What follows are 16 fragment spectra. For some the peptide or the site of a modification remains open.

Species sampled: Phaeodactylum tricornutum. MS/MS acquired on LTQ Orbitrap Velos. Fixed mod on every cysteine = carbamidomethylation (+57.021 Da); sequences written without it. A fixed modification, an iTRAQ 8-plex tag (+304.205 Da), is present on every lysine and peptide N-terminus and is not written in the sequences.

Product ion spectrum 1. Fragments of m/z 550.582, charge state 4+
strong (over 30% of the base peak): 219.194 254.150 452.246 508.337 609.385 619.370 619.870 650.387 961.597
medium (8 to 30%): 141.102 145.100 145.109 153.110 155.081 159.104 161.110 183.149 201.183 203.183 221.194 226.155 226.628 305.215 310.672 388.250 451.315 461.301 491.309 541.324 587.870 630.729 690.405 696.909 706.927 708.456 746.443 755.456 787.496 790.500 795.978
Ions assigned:
451.315	y1+ +K
508.337	y2+ +G
609.385	y3+ +T
708.456	y4+ +V
961.597	y7+ +PGV
790.500	y10++ +SVK
452.246	b1+ +M(+15.99)
619.870	b6++
696.909	b8++ +PG
746.443	b9++ +V
795.978	b10++ +V
491.309	y2-NH3+
155.081	internal-PG
254.150	internal-PGV
787.496	internal-PASVK
305.215	intact tag
Ranking:
1. M(+15.99)PASVKPGVVTGK (confidence 0.99)

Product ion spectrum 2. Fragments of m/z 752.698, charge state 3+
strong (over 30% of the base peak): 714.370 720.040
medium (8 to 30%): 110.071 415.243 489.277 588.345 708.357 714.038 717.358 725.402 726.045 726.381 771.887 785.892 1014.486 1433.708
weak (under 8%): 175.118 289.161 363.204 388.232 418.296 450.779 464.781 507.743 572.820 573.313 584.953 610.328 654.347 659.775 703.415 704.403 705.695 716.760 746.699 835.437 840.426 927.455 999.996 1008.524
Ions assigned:
175.118	y1+ +R
289.161	y3+ +GG
388.232	y4+ +V
489.277	y5+ +T
588.345	y6+ +V
725.402	y7+ +H
363.204	y7++
840.426	y8+ +D
1014.486	y10+ +SS
507.743	y10++
418.296	b1+ +L
927.455	b5+
415.243	b5-H3PO4++
1008.524	b6-H2O+
464.781	b6-H3PO4++
572.820	b8-H3PO4++
1433.708	b11-H3PO4+
717.358	b11-H3PO4++
785.892	b12-H3PO4++
720.040	p-H3PO4+++
746.699	p-H2O+++
110.071	immonium H
573.313	b8-H3PO4++ 13C
Ranking:
1. LREGS(+79.97)VSESSDHVTVGGR (confidence 0.98)

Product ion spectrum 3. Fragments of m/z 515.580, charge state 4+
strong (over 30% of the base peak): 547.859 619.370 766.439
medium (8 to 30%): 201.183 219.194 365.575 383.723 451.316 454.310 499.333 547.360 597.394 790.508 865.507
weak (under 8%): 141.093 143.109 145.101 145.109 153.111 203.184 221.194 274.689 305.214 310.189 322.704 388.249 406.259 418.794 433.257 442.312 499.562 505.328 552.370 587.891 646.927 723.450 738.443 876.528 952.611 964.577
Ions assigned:
451.316	y1+ +K
442.312	y2++ +K
499.333	y3++ +N
547.859	y4++ +P
365.575	y4+++
597.394	y5++ +V
646.927	y6++ +V
406.259	b1+ +T
505.328	b2+ +V
619.370	b3+ +N
766.439	b4+ +F
865.507	b5+ +V
964.577	b6+ +V
738.443	a4+
305.214	intact tag
Ranking:
1. TVNFVVPNKK isolated at M+1 (confidence 0.99)

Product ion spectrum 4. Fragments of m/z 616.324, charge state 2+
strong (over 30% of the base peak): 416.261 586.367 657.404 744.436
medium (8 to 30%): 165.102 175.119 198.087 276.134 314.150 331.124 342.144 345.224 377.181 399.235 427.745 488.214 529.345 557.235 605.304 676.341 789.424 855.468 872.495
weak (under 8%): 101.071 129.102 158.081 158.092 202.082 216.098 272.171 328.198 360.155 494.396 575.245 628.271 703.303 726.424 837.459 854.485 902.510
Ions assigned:
175.119	y1+ +R
345.224	y3+ +GL
416.261	y4+ +A
529.345	y5+ +L
703.303	b4+
158.092	y1-NH3+
328.198	y3-NH3+
399.235	y4-NH3+
Ranking:
1. SS(+79.97)GSLAGLR (confidence 0.50)
2. S(+79.97)SGSLAGLR (confidence 0.45)
3. SSGS(+79.97)LAGLR (confidence 0.05)

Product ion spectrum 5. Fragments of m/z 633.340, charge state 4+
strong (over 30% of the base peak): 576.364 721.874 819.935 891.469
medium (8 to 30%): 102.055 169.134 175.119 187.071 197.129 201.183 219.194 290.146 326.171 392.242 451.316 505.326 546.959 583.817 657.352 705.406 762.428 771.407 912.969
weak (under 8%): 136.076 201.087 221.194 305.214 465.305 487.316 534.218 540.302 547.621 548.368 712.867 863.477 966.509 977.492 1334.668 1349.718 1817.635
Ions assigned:
175.119	y1+ +R
290.146	y2+ +D
534.218	y4+ +ED
966.509	y5+ +K
540.302	y6++ +I
583.817	y7++ +S
657.352	y8++ +F
721.874	y9++ +E
771.407	y10++ +V
819.935	y11++ +P
546.959	y11+++
912.969	y13++ +GE
977.492	y14++ +E
392.242	b1+ +S
505.326	b2+ +L
576.364	b3+ +A
705.406	b4+ +E
762.428	b5+ +G
891.469	b6+ +E
712.867	y9-H2O++
487.316	b2-H2O+
548.368	a3+
863.477	a6+
169.134	internal-PV-CO
187.071	internal-EG
197.129	internal-PV
201.087	internal-AE
326.171	internal-EPV
102.055	immonium E
305.214	intact tag
Ranking:
1. SLAEGEPVEFSIKEDDR isolated at M+1 (confidence 0.99)

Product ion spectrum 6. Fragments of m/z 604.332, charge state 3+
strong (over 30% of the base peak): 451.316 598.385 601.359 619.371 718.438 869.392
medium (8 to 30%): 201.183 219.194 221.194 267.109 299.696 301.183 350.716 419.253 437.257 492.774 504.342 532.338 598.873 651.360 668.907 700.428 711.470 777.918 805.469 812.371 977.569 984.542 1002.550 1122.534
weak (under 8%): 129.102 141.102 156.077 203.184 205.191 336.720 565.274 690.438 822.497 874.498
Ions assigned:
451.316	y1+ +K
598.385	y2+ +F
299.696	y2++
711.470	y3+ +L
419.253	b1+ +N
532.338	b2+ +I
619.371	b3+ +S
718.438	b4+ +V
805.469	b5+ +S
822.497	y4-NH3+
601.359	b3-H2O+
700.428	b4-H2O+
874.498	b6-H3PO4+
1002.550	b7-H3PO4+
504.342	a2+
690.438	a4+
Ranking:
1. NISVSS(+79.97)QLFK (confidence 0.90)
2. NISVS(+79.97)SQLFK (confidence 0.05)

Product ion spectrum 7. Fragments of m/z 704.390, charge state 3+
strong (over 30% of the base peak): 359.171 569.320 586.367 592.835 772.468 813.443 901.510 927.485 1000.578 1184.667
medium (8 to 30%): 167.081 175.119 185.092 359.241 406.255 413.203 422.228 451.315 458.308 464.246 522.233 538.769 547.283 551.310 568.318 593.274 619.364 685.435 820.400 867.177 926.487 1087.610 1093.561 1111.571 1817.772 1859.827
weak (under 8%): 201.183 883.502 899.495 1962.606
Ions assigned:
175.119	y1+ +R
359.241	y3+ +AL
458.308	y4+ +V
586.367	y5+ +Q
685.435	y6+ +V
772.468	y7+ +S
901.510	y8+ +E
1000.578	y9+ +V
1087.610	y10+ +S
1184.667	y11+ +P
592.835	y11++
569.320	b2+ +TY
813.443	b4+ +PF
927.485	b5+ +N
1111.571	b7+ +PS
883.502	y8-H2O+
551.310	b2-H2O+
1093.561	b7-H2O+
899.495	a5+
167.081	internal-PS-H2O
185.092	internal-PS
359.171	internal-PFN
413.203	internal-PSVE
522.233	internal-YPFN
Ranking:
1. TYPFNPSVESVQVALR (confidence 0.99)

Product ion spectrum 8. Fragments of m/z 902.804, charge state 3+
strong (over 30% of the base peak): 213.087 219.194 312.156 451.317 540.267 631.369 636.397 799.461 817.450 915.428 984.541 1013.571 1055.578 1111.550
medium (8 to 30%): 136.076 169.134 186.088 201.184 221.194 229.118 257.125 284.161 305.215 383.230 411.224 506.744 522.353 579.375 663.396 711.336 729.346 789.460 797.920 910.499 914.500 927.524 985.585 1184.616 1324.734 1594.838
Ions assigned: nothing assigned
Ranking: unidentified

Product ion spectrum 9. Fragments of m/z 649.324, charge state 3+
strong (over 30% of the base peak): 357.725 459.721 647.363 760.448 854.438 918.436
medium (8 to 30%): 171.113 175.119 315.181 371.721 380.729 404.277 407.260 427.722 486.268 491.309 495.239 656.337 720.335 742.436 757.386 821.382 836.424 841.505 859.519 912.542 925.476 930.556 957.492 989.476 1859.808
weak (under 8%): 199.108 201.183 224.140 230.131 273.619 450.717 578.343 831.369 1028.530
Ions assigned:
175.119	y1+ +R
486.268	y4+ +PVD
720.335	y6+ +SM(+15.99)
821.382	y7+ +T
918.436	y8+ +P
459.721	y8++
989.476	y9+ +A
495.239	y9++
404.277	b1+ +V
491.309	b2+ +S
578.343	b3+ +S
957.492	b6+ +S(+79.97)IV
1028.530	b7+ +A
656.337	y6-CH4SO+
757.386	y7-CH4SO+
854.438	y8-CH4SO+
427.722	y8-CH4SO++
450.717	y8-H2O++
925.476	y9-CH4SO+
647.363	b4-H3PO4+
760.448	b5-H3PO4+
859.519	b6-H3PO4+
930.556	b7-H3PO4+
171.113	internal-VA
199.108	internal-PT
Ranking:
1. VSSS(+79.97)IVAPTSM(+15.99)PVDR (confidence 0.95)
2. VSS(+79.97)SIVAPTSM(+15.99)PVDR (confidence 0.05)

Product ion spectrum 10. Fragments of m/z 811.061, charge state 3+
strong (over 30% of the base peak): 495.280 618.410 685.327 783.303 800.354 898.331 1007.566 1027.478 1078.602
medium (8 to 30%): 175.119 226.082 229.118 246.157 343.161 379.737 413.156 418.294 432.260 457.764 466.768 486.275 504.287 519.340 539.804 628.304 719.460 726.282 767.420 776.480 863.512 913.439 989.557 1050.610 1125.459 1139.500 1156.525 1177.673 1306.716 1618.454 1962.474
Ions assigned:
175.119	y1+ +R
246.157	y2+ +A
413.156	y3+ +S(+79.97)
726.282	y6+ +PSE
783.303	y7+ +G
898.331	y8+ +D
1125.459	y10+ +NI
418.294	b1+ +L
519.340	b2+ +T
618.410	b3+ +V
719.460	b4+ +T
776.480	b5+ +G
863.512	b6+ +S
1007.566	b8+ +SG
1078.602	b9+ +A
1177.673	b10+ +V
1306.716	b11+ +E
628.304	y6-H3PO4+
685.327	y7-H3PO4+
800.354	y8-H3PO4+
913.439	y9-H3PO4+
1027.478	y10-H3PO4+
1156.525	y11-H3PO4+
989.557	b8-H2O+
1050.610	a9+
229.118	internal-VE
343.161	internal-VEN
Ranking:
1. LTVTGSSGAVENIDGPSES(+79.97)AR (confidence 0.95)

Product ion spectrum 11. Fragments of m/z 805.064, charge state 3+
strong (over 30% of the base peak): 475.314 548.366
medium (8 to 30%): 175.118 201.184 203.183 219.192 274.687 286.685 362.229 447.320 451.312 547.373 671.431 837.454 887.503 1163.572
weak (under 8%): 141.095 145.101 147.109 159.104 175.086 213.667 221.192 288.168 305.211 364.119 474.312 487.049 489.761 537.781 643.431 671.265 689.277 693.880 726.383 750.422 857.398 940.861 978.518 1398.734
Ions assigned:
451.312	y1+ +K
548.366	y2+ +P
274.687	y2++
750.422	y4+ +SD
837.454	y5+ +S
362.229	b1+ +G
475.314	b2+ +L
671.431	b4+ +PV
887.503	b6+ +TD
1163.572	b8+ +M(+15.99)E
447.320	a2+
643.431	a4+
364.119	internal-TDM(+15.99)
689.277	internal-PVTDM(+15.99)E
305.211	intact tag
Ranking:
1. GLPVTDM(+15.99)EVS(+79.97)FSSDPK (confidence 0.90)
2. GLPVTDM(+15.99)EVSFS(+79.97)SDPK (confidence 0.05)

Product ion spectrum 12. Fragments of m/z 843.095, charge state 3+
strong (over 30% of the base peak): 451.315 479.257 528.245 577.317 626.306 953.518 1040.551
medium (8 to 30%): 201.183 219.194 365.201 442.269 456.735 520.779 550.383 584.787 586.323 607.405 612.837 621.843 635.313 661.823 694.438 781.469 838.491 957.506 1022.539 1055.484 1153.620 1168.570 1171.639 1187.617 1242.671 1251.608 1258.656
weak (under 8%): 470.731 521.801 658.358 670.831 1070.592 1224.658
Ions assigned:
451.315	y1+ +K
550.383	y2+ +V
607.405	y3+ +G
694.438	y4+ +S
781.469	y5+ +S
838.491	y6+ +G
953.518	y7+ +N(+0.98)
1040.551	y8+ +S
520.779	y8++
1187.617	y9+ +F
1258.656	y10+ +A
442.269	b1+ +H
470.731	b5++
1055.484	b6+ +D
528.245	b6++
1168.570	b7+ +L
584.787	b7++
635.313	b8++ +T
670.831	b9++ +A
1022.539	y8-H2O+
658.358	b3-H3PO4+
365.201	b4-H3PO4++
957.506	b6-H3PO4+
479.257	b6-H3PO4++
1070.592	b7-H3PO4+
1171.639	b8-H3PO4+
1251.608	b8-H2O+
586.323	b8-H3PO4++
626.306	b8-H2O++
1242.671	b9-H3PO4+
621.843	b9-H3PO4++
661.823	b9-H2O++
Ranking:
1. HFS(+79.97)ALDLTAFSN(+0.98)GSSGVK (confidence 0.90)

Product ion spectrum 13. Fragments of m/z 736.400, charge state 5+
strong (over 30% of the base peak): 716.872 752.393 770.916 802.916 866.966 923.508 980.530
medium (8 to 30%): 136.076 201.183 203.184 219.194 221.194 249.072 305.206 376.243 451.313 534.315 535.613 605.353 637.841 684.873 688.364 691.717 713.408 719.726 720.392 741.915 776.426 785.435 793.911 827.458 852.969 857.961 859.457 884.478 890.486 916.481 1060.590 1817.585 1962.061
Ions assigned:
637.841	y7++
688.364	y8++ +T
716.872	y9++ +G
752.393	y10++ +A
802.916	y11++ +T
535.613	y11+++
859.457	y12++ +I
916.481	y13++ +N
376.243	b1+ +A
534.315	b3+ +SA
605.353	b4+ +A
713.408	b9++
741.915	b10++ +G
785.435	b11++ +S
866.966	b12++ +Y
923.508	b13++ +L
980.530	b14++ +N
684.873	y9-CH4SO++
720.392	y10-CH4SO++
770.916	y11-CH4SO++
793.911	y11-H2O++
827.458	y12-CH4SO++
884.478	y13-CH4SO++
776.426	b11-H2O++
857.961	b12-H2O++
136.076	immonium Y
Ranking:
1. ASAATGETKGSYLNITAGTM(+15.99)EEVYKR isolated at M+1 (confidence 0.99)

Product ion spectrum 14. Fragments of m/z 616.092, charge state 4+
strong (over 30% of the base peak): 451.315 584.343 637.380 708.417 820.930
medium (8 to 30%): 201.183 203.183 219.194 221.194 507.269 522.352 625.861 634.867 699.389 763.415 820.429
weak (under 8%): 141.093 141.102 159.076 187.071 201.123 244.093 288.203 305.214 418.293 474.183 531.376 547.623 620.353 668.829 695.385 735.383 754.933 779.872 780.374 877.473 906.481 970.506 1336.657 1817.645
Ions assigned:
451.315	y1+ +K
522.352	y2+ +A
637.380	y3+ +D
708.417	y4+ +A
507.269	b2+ +SD
620.353	b3+ +I
735.383	b4+ +D
584.343	b5++ +K
634.867	b6++ +T
699.389	b7++ +E
763.415	b8++ +Q
820.930	b9++ +D
877.473	b10++ +I
970.506	b12++ +AD
625.861	b6-H2O++
159.076	internal-AD-CO
187.071	internal-AD
244.093	internal-QD
474.183	internal-TEQD
305.214	intact tag
Ranking:
1. SDIDKTEQDIADAK (confidence 0.99)

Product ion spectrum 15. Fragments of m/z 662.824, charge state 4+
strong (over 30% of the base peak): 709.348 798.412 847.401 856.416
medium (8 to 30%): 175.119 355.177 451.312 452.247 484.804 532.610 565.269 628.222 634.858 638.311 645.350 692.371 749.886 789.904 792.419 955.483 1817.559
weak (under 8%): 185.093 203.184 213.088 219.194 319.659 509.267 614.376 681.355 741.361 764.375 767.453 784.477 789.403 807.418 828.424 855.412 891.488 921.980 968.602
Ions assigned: nothing assigned
Ranking: unassigned

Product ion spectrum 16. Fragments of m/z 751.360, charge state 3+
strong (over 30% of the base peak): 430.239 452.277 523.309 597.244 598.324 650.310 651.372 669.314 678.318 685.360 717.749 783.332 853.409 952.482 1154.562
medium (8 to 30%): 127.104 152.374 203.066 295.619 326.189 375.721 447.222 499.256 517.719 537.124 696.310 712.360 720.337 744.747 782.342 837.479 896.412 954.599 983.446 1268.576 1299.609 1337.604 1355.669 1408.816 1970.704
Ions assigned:
430.239	y4+
597.244	y5+ +S(+79.97)
696.310	y6+ +V
783.332	y7+ +S
896.412	y8+ +L
983.446	y9+ +S
1299.609	y12+ +SDN
452.277	b1+ +F
523.309	b2+ +A
651.372	b3+ +Q
837.479	b5+ +VS
952.482	b6+ +D
1154.562	b8+ +SD
1268.576	b9+ +N
1355.669	b10+ +S
499.256	y5-H3PO4+
598.324	y6-H3PO4+
678.318	y6-H2O+
685.360	y7-H3PO4+
1337.604	b10-H2O+
203.066	internal-SD
Ranking:
1. FAQVSDSDNSLSVS(+79.97)PSAR isolated at M+1 (confidence 0.95)